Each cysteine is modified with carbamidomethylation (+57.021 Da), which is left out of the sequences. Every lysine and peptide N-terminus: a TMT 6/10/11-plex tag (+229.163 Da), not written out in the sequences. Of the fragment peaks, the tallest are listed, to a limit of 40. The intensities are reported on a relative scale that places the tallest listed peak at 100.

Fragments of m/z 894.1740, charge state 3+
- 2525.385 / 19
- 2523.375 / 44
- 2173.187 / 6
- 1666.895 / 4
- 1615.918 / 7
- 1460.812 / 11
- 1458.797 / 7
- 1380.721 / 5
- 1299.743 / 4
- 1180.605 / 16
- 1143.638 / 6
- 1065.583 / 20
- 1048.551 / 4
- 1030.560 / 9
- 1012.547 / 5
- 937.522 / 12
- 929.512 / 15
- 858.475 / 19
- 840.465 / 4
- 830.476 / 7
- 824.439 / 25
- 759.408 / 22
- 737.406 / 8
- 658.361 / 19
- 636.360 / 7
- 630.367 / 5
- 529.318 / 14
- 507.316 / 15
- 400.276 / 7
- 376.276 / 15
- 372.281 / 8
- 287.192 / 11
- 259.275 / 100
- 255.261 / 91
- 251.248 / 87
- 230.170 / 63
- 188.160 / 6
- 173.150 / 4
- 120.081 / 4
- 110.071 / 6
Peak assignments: 376.276 y(1) +K, 507.316 y(2) +M, 636.360 y(3) +E, 737.406 y(4) +T, 824.439 y(5) +S, 937.522 y(6) +L, 1065.583 y(7) +Q, 1180.605 y(8) +D, 287.192 b(1) +G, 400.276 b(2) +L, 529.318 b(3) +E, 658.361 b(4) +E, 759.408 b(5) +T, 858.475 b(6) +V, 929.512 b(7) +A, 1030.560 b(8) +T, 1143.638 b(9) +L, 1615.918 b(11) +KD, 1048.551 y(7)-17, 840.465 b(6)-18, 1012.547 b(8)-18, 372.281 a(2), 630.367 a(4), 830.476 a(6), 230.170 intact tag
ID: GLEETVATLKDQLSTEMK 99%
Elemental formula: C108[13C]12H205N24[15N]3O38S | Precursor error: +1.1 ppm | Bond coverage: 17 of 17 | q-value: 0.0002 | Measured neutral mass: 2679.500 Da

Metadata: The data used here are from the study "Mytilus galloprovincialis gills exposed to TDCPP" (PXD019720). organism=Mytilus galloprovincialis. The digesting enzyme was trypsin. Instrument | LTQ Orbitrap Elite.